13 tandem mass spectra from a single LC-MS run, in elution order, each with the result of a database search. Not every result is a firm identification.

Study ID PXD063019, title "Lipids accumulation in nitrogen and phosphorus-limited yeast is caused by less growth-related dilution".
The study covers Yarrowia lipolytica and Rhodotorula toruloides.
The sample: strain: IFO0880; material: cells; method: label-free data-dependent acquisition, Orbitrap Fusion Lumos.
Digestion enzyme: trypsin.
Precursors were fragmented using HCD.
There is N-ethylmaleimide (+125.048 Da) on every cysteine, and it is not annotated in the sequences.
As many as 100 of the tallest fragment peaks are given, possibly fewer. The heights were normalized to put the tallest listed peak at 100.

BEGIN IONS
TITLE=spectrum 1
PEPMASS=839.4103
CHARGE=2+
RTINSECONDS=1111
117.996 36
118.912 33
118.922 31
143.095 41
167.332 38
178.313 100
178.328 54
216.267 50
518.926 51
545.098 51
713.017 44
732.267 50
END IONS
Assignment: MSCERRSSVSVVGR
Probability correct: 45%
Alternative assignments: something unlisted 55%
Fragment ions:
732.267 → b5

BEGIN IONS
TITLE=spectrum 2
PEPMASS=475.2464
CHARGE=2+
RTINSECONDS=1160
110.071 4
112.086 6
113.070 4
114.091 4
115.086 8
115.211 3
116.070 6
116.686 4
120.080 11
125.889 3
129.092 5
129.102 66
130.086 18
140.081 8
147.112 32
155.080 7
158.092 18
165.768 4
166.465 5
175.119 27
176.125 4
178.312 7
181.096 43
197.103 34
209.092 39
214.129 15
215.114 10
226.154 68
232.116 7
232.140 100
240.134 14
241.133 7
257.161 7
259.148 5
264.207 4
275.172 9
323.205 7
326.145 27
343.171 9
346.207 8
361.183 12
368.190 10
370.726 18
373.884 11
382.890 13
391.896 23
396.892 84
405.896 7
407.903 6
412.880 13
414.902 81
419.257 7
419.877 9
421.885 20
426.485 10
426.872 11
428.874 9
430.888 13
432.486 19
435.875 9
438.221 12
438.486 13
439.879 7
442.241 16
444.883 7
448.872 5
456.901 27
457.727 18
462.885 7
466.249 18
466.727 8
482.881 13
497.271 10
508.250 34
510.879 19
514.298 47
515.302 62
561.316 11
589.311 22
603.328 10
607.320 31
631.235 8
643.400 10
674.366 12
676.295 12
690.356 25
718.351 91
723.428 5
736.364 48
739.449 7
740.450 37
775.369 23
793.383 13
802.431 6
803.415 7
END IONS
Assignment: GREVFEGR
Probability correct: 90%
Mods: none
Calculated monoisotopic mass: 948.4777 Da
Fragment ions:
112.086 → Imm-R-17
120.080 → Imm-F
158.092 → y1-17
175.119 → y1
197.103 → b2-17
214.129 → b2
215.114 → y2-17
232.140 → y2
326.145 → b3-17
343.171 → b3
361.183 → y3
438.221 → y7-17^2
442.241 → b4
466.727 → prec-17^2
508.250 → y4
561.316 → a5
589.311 → b5
607.320 → y5
690.356 → a6
718.351 → b6
736.364 → y6
775.369 → b7

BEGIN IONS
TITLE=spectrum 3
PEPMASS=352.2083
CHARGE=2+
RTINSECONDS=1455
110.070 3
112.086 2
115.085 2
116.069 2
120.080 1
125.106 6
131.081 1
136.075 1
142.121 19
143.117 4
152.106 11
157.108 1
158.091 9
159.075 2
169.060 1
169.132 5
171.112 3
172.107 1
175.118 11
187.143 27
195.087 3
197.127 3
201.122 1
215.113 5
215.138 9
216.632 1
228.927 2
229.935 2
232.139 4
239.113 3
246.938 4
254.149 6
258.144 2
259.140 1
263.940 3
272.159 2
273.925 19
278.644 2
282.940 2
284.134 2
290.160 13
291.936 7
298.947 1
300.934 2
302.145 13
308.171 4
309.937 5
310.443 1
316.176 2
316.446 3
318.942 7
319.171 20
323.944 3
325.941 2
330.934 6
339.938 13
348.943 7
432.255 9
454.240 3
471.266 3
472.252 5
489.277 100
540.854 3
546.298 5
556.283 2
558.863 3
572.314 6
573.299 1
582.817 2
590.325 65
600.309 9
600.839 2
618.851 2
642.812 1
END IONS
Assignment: LTGLSGR
Probability correct: 95%
Mods: none
Calculated monoisotopic mass: 702.4024 Da
Fragment ions:
112.086 → Imm-R-17
131.081 → internal TG-28
143.117 → internal GL-28
157.108 → y1-18
158.091 → y1-17
159.075 → internal TG
171.112 → internal GL
175.118 → y1
187.143 → a2
197.127 → b2-18
201.122 → internal LS
215.113 → y2-17
215.138 → b2
216.632 → y4^2
232.139 → y2
254.149 → b3-18
258.144 → internal GLS
272.159 → b3
302.145 → y3-17
319.171 → y3
432.255 → y4
471.266 → y5-18
472.252 → y5-17
489.277 → y5
572.314 → y6-18
573.299 → y6-17
590.325 → y6

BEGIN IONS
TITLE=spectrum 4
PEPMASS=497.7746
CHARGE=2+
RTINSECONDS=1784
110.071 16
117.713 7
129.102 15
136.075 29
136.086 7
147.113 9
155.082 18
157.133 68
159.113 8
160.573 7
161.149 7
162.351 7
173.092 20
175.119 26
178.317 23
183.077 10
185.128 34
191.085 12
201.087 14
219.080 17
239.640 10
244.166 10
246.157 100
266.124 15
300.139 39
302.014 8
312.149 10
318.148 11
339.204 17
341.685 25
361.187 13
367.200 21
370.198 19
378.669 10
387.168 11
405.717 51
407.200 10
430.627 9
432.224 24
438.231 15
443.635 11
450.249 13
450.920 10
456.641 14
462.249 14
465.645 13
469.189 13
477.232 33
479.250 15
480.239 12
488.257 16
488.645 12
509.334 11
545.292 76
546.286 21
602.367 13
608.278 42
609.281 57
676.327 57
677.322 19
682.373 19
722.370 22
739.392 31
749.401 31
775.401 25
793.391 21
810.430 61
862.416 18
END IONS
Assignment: unidentified

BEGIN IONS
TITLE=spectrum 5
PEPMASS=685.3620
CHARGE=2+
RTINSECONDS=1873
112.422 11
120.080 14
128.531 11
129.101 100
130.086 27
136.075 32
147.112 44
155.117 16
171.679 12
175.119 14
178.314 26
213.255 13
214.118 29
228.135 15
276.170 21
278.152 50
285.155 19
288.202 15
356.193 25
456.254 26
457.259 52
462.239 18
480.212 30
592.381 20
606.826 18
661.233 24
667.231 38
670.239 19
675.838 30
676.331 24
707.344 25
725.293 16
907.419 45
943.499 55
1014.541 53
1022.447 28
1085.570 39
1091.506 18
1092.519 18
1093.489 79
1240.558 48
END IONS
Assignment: AAAAAASNAAQLSPR
Probability correct: 85%
Alternative assignments: something unlisted 15%
Mods: none
Calculated monoisotopic mass: 1368.7110 Da
Fragment ions:
175.119 → y1
214.118 → b3
285.155 → b4
356.193 → b5
943.499 → y9
1014.541 → y10
1085.570 → y11

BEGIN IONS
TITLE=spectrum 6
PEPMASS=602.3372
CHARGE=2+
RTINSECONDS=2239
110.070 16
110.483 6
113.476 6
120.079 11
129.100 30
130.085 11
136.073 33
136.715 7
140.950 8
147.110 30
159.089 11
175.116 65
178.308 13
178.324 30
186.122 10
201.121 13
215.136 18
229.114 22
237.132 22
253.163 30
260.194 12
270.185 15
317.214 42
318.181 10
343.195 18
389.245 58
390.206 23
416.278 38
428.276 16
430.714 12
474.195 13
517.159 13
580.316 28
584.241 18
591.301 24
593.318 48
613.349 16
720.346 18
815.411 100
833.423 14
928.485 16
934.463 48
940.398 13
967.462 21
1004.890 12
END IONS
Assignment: LRTLESDLTR
Probability correct: 95%
Mods: none
Calculated monoisotopic mass: 1202.6619 Da
Fragment ions:
175.116 → y1
253.163 → b2-17
270.185 → b2
389.245 → y3
591.301 → y5
593.318 → prec-18^2
720.346 → y6
815.411 → b7
833.423 → y7
934.463 → y8

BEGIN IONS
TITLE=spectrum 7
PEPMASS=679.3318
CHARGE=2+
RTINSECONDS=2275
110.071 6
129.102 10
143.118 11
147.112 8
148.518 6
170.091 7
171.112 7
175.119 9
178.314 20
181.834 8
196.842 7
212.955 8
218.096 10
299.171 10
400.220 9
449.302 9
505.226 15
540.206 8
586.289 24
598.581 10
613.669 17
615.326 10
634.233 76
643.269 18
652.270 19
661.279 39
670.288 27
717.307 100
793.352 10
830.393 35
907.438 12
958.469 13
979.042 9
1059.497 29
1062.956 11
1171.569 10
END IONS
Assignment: GLQTQIPDGDADK
Probability correct: 99%
Mods: none
Calculated monoisotopic mass: 1356.6521 Da
Fragment ions:
129.102 → y1-18
143.118 → a2
147.112 → y1
171.112 → b2
299.171 → b3
400.220 → b4
505.226 → y5
717.307 → y7
830.393 → y8
1059.497 → y10

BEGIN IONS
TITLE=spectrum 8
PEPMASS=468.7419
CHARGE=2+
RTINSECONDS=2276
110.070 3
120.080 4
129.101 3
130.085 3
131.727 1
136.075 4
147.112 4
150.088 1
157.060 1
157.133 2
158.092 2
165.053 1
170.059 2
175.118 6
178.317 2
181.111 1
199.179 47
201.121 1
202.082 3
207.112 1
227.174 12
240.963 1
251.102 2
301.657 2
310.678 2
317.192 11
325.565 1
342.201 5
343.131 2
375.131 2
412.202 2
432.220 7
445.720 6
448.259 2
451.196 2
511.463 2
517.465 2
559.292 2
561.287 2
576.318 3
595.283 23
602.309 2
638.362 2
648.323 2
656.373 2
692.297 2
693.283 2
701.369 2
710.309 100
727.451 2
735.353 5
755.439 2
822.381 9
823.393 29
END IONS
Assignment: LLDYDAAR
Probability correct: 95%
Mods: none
Calculated monoisotopic mass: 935.4712 Da
Fragment ions:
136.075 → Imm-Y
158.092 → y1-17
175.118 → y1
199.179 → a2
227.174 → b2
317.192 → y3
342.201 → b3
412.202 → y7^2
432.220 → y4
595.283 → y5
692.297 → y6-18
693.283 → y6-17
710.309 → y6
823.393 → y7

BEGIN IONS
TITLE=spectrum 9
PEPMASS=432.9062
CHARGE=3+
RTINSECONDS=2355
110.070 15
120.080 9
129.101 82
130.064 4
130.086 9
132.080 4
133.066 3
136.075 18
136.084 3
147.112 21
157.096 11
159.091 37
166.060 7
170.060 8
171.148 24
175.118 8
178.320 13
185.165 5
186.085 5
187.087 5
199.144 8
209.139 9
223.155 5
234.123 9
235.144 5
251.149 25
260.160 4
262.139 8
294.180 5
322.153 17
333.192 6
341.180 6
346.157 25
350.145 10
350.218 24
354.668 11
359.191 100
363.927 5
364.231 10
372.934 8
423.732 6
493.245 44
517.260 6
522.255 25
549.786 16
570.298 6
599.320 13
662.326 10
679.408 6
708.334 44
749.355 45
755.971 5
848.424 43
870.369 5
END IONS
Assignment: VVLHVSGGQSWK
Probability correct: 99%
Mods: none
Calculated monoisotopic mass: 1295.6986 Da
Fragment ions:
110.070 → Imm-H
129.101 → y1-18
130.086 → y1-17
147.112 → y1
159.091 → Imm-W
171.148 → a2
199.144 → b2
333.192 → y2
350.218 → internal VLH
493.245 → y9^2
549.786 → y10^2
599.320 → y11^2
662.326 → y6
749.355 → y7
848.424 → y8

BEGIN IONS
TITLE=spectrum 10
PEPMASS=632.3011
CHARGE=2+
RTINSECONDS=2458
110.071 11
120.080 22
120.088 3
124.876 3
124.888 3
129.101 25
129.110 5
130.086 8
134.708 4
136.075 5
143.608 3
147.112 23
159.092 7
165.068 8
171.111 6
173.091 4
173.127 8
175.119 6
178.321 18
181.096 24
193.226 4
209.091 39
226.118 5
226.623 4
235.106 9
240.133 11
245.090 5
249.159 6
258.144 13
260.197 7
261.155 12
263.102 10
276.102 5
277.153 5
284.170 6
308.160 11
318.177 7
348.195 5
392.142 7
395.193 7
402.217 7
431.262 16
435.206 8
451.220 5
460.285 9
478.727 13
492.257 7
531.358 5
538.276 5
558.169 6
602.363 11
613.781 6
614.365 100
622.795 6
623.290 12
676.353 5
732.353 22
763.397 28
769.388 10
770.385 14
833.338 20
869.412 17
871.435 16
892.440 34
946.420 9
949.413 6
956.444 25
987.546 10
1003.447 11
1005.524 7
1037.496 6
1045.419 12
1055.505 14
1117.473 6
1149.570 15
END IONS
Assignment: unknown

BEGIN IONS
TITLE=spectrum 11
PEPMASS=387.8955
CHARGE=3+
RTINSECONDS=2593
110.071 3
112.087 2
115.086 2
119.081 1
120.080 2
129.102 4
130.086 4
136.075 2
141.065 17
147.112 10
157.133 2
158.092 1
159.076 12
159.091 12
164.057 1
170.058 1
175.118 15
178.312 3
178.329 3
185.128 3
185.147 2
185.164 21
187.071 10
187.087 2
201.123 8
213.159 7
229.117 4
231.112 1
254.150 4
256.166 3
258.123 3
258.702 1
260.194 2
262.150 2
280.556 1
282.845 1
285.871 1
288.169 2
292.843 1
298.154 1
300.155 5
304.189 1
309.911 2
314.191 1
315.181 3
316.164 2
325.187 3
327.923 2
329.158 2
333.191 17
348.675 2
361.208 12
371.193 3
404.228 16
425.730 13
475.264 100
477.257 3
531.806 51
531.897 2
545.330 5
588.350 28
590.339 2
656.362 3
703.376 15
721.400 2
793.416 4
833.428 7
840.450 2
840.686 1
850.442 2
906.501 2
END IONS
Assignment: VLVENLYRR
Probability correct: 98%
Mods: none
Calculated monoisotopic mass: 1160.6666 Da
Fragment ions:
112.087 → Imm-R-17
136.075 → Imm-Y
158.092 → y1-17
175.118 → y1
185.164 → a2
201.123 → internal VE-28
213.159 → b2
229.117 → internal VE
304.189 → y4^2
314.191 → y2-17
361.208 → y5^2
425.730 → y6^2
475.264 → y7^2
477.257 → y3-17
531.806 → y8^2
590.339 → y4-17
833.428 → y6-17
850.442 → y6
Probably mixed in: ADLAAWK (2+, m/z 387.71): y1 147.112, b2 187.071, b3 300.155, y2 333.191, b4 371.193, y3 404.228, y5 588.350, y6 703.376

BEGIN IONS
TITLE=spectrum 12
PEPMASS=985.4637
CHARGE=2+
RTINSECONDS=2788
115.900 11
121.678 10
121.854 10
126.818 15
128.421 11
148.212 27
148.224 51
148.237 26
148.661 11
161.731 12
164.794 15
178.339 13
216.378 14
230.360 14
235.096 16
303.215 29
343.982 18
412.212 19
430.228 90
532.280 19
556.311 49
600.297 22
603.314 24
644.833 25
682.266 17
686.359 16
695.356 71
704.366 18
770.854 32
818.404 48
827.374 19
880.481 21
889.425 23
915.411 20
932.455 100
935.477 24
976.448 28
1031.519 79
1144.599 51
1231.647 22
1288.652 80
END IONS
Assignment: none found

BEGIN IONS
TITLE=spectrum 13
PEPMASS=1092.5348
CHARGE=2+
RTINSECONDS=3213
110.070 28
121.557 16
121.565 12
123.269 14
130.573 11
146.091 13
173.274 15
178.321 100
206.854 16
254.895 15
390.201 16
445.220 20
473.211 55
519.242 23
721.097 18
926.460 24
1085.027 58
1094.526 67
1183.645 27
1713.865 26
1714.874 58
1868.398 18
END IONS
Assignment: unassigned